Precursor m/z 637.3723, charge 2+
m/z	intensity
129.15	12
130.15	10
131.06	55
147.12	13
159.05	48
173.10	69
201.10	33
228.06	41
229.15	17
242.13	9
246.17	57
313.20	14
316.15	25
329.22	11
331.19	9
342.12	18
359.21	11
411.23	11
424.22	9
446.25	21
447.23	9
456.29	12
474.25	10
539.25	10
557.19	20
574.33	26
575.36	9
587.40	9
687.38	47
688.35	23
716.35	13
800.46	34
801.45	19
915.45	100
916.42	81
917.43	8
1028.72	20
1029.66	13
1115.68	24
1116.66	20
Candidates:
1. SASIDILQSIVK (firm, 99%)
Mods: none; Calculated monoisotopic mass: 1272.7289 Da; Matched intensity: 64%; Bonds covered: 7 of 11; Order not shown by the fragments: S1-A2, S3-D5, S9-I10
Peaks accounted for: 147.12 (y1); 246.17 (y2); 446.25 (y4); 574.33 (y5); 687.38 (y6); 800.46 (y7); 1115.68 (y10); 159.05 (b2); 474.25 (b5); 587.40 (b6); 129.15 (y1-H2O); 456.29 (b5-H2O); 131.06 (a2); 331.19 (a4); 228.06 (b3-H2O or y2-H2O); 342.12 (y3-NH3 or b4-NH3); 359.21 (b4 or y3); 915.45 (y8 or b9); 1028.72 (y9 or b10); 575.36 (y5 M+1); 688.35 (y6 M+1); 801.45 (y7 M+1); 1116.66 (y10 M+1)

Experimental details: The biological source of the sample is Xenopus laevis. Experimental condition: material: egg extract; extract: biotinylated H3.3 N-terminal tail peptide pull-down, streptavidin beads. Proteins were cut into peptides with trypsin. Run on Orbitrap Fusion, fragmented with HCD. Fragments were measured at unit resolution, so match them within 0.5 m/z.